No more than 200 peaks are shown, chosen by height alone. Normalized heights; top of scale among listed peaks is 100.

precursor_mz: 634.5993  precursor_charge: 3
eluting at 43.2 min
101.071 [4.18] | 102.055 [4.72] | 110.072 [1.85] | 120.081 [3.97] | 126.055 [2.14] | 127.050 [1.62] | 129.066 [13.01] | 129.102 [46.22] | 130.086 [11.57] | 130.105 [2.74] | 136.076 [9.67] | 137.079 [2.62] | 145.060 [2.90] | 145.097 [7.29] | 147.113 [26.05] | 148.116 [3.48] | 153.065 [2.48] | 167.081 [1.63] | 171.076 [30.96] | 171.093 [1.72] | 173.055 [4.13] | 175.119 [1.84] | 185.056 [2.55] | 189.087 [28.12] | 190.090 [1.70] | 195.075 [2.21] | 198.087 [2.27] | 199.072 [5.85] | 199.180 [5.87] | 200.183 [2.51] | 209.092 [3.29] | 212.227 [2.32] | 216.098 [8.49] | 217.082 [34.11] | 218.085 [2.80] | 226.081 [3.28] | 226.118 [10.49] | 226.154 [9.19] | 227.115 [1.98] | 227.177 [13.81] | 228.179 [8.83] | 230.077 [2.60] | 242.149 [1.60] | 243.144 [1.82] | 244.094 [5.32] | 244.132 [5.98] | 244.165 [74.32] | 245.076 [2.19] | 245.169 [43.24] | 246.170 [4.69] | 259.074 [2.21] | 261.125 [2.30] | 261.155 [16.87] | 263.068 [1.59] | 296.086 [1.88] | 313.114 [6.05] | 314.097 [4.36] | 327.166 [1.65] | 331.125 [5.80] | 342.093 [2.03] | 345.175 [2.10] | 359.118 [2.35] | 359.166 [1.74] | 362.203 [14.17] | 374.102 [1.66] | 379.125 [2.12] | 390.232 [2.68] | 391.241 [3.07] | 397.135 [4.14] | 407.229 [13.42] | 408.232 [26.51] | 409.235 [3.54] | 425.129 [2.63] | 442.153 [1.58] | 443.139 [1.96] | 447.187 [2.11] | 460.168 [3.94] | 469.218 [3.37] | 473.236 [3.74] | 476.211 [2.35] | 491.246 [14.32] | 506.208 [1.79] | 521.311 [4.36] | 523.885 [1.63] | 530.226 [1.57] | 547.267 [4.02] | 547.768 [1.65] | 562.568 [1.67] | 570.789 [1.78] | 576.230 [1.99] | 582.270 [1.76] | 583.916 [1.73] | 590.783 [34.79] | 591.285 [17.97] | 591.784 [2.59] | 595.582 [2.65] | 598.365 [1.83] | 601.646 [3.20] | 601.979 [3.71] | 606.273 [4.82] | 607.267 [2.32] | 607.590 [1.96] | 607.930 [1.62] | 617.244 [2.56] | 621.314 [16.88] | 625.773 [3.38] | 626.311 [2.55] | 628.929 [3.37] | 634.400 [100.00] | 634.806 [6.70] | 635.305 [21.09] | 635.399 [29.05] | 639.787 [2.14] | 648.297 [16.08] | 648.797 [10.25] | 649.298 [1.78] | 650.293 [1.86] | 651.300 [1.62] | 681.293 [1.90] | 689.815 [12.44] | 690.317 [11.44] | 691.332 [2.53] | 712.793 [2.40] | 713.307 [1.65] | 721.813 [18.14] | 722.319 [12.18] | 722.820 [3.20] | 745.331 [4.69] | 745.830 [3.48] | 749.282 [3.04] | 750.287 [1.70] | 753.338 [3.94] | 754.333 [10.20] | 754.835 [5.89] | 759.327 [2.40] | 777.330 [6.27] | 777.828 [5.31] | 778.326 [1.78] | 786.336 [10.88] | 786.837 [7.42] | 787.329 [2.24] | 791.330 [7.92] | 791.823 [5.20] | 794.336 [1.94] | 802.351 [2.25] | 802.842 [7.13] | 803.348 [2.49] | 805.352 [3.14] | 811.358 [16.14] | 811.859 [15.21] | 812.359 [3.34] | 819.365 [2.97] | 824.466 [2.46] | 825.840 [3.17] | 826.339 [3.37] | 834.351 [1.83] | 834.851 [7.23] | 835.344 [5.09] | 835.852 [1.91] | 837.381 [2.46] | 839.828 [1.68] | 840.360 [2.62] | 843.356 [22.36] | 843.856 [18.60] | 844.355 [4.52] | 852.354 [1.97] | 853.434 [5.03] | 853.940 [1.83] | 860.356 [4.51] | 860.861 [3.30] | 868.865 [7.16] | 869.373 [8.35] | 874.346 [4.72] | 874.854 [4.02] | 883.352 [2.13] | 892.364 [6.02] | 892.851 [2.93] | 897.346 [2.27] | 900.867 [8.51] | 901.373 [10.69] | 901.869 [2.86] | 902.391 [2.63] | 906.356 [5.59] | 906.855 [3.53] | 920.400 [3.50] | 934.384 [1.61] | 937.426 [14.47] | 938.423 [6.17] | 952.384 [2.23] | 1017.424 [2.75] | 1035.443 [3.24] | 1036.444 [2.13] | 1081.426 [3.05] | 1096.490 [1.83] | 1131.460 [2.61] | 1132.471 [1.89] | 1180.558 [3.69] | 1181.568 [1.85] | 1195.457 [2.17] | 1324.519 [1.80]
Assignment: TDNEM(ox)DSRPSFDETNK
Chance of being right: 0.99
Mods: oxidation on M5
Molecular formula: C75H116N22O34S
Mass error: +0.8 ppm
Explained intensity: 48%
Bonds covered: 14 of 15
Species: Mus musculus
Precursor neutral mass: 1900.776 Da
Stretches of unproven order: P9-S10
What each peak is:
  102.055 imm E
  120.081 imm F
  129.102 y1-H2O
  130.086 y1-NH3
  130.105 y1-H2O+i
  147.113 y1
  148.116 y1+i
  189.087 a2
  190.090 a2+i
  198.087 internal-TN-H2O
  199.072 b2-H2O
  216.098 internal-TN
  217.082 b2
  218.085 b2+i
  226.081 internal-NE-H2O
  230.077 internal-DN
  243.144 y2-H2O
  244.094 internal-NE
  244.132 y2-NH3
  245.076 internal-DE
  261.155 y2
  263.068 internal-M(ox)D
  313.114 b3-H2O
  314.097 b3-NH3
  331.125 b3
  345.175 y3-NH3
  359.118 internal-DNE
  359.166 internal-DSR
  362.203 y3
  442.153 b4-H2O
  443.139 b4-NH3
  447.187 internal-PSFD
  460.168 b4
  469.218 y8²⁺
  473.236 y4-H2O
  491.246 y4
  547.267 y9²⁺
  547.768 y9²⁺+i
  576.230 internal-PSFDE
  582.270 y10-NH3²⁺
  590.783 y10²⁺
  591.285 y10²⁺+i
  591.784 y10²⁺+2i
  606.273 y5
  628.929 prec-NH3³⁺
  639.787 y11-NH3²⁺
  648.297 y11²⁺
  648.797 y11²⁺+i
  649.298 y11²⁺+2i
  689.815 y12-CH4SO²⁺
  690.317 y12-CH4SO²⁺+i
  713.307 y12-NH3²⁺
  721.813 y12²⁺
  722.319 y12²⁺+i
  722.820 y12²⁺+2i
  753.338 y6
  754.333 y13-CH4SO²⁺
  754.835 y13-CH4SO²⁺+i
  777.330 y13-H2O²⁺
  777.828 y13-H2O²⁺+i
  778.326 y13-H2O²⁺+2i
  786.336 y13²⁺
  786.837 y13²⁺+i
  811.358 y14-CH4SO²⁺
  811.859 y14-CH4SO²⁺+i
  812.359 y14-CH4SO²⁺+2i
  834.351 y14-H2O²⁺
  834.851 y14-NH3²⁺
  843.356 y14²⁺
  843.856 y14²⁺+i
  844.355 y14²⁺+2i
  868.865 y15-CH4SO²⁺
  869.373 y15-CH4SO²⁺+i
  892.364 y15-NH3²⁺
  900.867 y15²⁺
  901.373 y15²⁺+i
  901.869 y15²⁺+2i
  920.400 y8-NH3
  937.426 y8
  938.423 y8+i
  1180.558 y10
  1181.568 y10+i

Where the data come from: Species: Mus musculus. Membrane preparations extracted with 100 mM Na2CO3 pH 11, pellets solubilized in ComplexioLyte91, short SDS-PAGE, in-gel tryptic digestion; nanoLC C18 reversed-phase, LTQ Orbitrap XL (also Q Exactive HF-X), label-free quantification. Sample conditions: genotype: wild type; material: kidney; extract: integral membrane fraction (carbonate-extracted); time: adult. Proteins were cut into peptides with trypsin.